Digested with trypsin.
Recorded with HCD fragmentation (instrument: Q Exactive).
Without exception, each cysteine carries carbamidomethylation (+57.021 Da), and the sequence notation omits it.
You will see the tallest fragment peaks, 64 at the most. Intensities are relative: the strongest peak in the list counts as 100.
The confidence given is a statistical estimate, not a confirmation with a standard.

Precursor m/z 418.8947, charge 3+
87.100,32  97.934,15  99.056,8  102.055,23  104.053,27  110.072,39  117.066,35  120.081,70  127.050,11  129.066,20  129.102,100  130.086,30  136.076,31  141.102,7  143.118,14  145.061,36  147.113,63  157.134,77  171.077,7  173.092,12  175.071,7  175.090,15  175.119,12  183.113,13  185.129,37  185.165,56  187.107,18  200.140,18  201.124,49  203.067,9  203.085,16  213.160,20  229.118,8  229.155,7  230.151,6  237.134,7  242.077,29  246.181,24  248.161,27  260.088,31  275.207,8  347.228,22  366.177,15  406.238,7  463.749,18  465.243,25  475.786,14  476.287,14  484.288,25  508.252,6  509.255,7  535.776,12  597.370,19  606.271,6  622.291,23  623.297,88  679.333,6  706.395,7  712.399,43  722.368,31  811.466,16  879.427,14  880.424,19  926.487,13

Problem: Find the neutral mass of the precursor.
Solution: Neutral mass = 3 × (m/z − 1.00728) = 1253.662 Da.

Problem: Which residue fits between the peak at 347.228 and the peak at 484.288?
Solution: With a residue mass of 137.059, histidine (H) matches the gap of 137.060.

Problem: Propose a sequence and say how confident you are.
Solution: LAGSDVDIHVTK [99%]

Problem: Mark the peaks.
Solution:
147.113 y1
248.161 y2
347.228 y3
484.288 y4
597.370 y5
712.399 y6
811.466 y7
406.238 y7^2
926.487 y8
463.749 y8^2
535.776 y10^2
185.129 b2
129.102 y1-H2O
130.086 y1-NH3
230.151 y2-H2O
157.134 a2
242.077 internal-GSD-H2O
260.088 internal-GSD
366.177 internal-DIH
465.243 internal-VDIH
110.072 H immonium

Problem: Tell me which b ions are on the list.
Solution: b2.

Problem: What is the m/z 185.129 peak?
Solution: The signal at m/z 185.129 corresponds to b2, namely the first 2 residues (LA), charge 1+.

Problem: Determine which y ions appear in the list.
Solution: y1, y2, y3, y4, y5, y6, y7, y8 and y10.